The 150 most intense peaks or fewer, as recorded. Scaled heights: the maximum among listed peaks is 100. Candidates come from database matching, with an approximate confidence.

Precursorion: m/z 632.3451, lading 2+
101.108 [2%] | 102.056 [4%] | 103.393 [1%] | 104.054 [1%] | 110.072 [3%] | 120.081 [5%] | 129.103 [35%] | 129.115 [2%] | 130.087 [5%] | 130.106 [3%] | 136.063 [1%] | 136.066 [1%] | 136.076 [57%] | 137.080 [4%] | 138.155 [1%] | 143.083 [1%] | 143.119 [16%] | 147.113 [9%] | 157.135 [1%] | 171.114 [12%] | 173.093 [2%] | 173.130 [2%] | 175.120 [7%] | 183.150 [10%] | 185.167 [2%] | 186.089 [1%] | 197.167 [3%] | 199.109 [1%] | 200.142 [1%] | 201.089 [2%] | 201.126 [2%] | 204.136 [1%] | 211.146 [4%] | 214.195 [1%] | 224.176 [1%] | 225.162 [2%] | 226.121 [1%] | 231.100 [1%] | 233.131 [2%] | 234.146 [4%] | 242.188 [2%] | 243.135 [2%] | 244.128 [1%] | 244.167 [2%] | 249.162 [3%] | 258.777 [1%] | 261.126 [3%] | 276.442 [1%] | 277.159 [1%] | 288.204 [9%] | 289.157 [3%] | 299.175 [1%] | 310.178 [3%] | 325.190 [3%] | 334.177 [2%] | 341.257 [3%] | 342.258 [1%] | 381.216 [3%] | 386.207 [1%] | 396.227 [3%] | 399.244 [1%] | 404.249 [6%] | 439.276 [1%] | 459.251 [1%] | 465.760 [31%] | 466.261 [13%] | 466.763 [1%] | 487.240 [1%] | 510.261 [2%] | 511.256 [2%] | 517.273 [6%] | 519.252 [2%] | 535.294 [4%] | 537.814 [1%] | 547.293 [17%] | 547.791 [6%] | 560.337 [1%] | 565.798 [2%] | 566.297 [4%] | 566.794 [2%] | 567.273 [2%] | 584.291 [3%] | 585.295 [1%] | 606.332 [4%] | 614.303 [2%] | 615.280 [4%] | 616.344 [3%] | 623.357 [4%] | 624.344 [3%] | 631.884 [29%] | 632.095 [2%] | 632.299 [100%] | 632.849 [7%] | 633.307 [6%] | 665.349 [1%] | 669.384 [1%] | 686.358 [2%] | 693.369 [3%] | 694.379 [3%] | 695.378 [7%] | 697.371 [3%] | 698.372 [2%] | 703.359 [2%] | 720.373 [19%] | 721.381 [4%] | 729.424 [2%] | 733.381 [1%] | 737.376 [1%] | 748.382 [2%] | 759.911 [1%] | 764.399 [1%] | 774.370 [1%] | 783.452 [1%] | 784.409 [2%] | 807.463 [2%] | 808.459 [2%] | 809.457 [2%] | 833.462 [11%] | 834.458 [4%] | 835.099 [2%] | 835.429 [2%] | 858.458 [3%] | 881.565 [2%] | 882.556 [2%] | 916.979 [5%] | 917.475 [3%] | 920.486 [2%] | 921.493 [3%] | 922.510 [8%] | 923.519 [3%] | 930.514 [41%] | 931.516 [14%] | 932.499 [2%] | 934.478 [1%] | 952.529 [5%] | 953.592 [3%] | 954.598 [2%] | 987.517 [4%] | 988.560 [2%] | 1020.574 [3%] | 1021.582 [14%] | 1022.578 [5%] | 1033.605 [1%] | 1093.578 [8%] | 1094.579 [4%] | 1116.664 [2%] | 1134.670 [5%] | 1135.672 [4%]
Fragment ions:
147.113,y1 +K
234.146,y2 +S
404.249,y4 +GI
535.294,y5 +M
606.332,y6 +A
720.373,y7 +N
833.462,y8 +I
930.514,y9 +P
465.760,y9++
1093.578,y10 +Y
547.293,y10++
171.114,b2 +AV
334.177,b3 +Y
129.103,y1-H2O
130.087,y1-NH3
143.119,a2
173.130,internal IS-CO
183.150,internal PI-CO
186.089,internal NA
201.126,internal IS
211.146,internal PI
233.131,internal YP-CO
261.126,internal YP
299.175,internal INA
325.190,internal PIN
396.227,internal PINA
584.291,internal PINAMG
101.108,immonium K
104.054,immonium M
136.076,immonium Y
130.106,y1-H2O 13C
137.080,immonium Y 13C
466.261,y9++ 13C
466.763,y9++ 13C2
547.791,y10++ 13C
585.295,internal PINAMG 13C
721.381,y7 13C
931.516,y9 13C
1094.579,y10 13C
Candidate sequences:
- AVYPINAMGISK	0.99
Modified residues: none | Elemental formula: C57H94N14O16S | Calculated monoisotopic mass: 1262.6693 Da | Precursor error: +5.0 ppm | Intensity explained: 48% | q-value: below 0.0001 | Residues whose order the peaks leave open: A1-V2, G9-I10
Probable second peptide in the scan: KLVNIAIEAYK/2 at m/z 631.38, with b2 242.188, y2 310.178, b3 341.257, y3 381.216, y4 510.261, y6 694.379, y7 807.463, y9 1020.574

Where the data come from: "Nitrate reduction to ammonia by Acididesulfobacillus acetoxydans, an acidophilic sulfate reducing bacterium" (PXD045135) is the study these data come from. Organism: Acididesulfobacillus acetoxydans. Experimental condition: strain: DSM 29876; material: cells; medium: anoxic basal medium with glycerol and yeast extract; time: mid-exponential phase; treatment: nitrate as electron acceptor (20 mM nitrate). The protein sample was treated with trypsin for digestion. Setup: Orbitrap Exploris 480, HCD.